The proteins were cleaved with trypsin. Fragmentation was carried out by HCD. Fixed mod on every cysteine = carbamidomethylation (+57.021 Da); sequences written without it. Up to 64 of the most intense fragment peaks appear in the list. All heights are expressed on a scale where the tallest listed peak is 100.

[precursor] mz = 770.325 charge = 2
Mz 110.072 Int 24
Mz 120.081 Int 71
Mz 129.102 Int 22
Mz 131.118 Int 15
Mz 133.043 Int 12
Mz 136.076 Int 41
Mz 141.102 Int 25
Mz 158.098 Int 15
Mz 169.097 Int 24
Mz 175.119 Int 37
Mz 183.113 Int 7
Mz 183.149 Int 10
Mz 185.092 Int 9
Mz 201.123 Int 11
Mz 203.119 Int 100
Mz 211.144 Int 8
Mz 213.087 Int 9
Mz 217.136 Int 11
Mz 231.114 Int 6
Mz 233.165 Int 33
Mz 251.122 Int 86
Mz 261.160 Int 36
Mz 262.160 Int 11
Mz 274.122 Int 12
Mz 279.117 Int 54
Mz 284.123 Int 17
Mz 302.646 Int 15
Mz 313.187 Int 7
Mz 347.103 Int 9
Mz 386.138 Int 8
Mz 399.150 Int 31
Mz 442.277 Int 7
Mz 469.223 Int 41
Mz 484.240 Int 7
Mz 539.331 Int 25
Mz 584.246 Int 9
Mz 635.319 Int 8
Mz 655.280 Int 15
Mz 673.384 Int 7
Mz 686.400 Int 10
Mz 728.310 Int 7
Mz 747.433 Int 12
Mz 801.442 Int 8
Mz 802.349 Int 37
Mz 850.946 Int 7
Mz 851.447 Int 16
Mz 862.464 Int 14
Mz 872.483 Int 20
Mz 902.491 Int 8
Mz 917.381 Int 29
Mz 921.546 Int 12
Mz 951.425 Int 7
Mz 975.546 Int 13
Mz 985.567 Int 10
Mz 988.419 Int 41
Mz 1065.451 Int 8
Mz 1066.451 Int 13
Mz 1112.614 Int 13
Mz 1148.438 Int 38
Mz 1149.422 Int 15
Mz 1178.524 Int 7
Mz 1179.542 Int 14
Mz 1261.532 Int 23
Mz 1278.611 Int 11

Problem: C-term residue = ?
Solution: R, arginine.

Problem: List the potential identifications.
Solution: FMLCADFADYMR (very high)

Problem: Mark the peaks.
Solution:
m/z 120.08: Imm-F
m/z 133.04: Imm-C(cam)
m/z 136.08: Imm-Y
m/z 175.12: y1
m/z 251.12: a2
m/z 274.12: internal LC
m/z 279.12: b2
m/z 347.10: internal CAD
m/z 469.22: y3
m/z 584.25: y4
m/z 655.28: y5
m/z 802.35: y6
m/z 917.38: y7
m/z 988.42: y8
m/z 1148.44: y9
m/z 1261.53: y10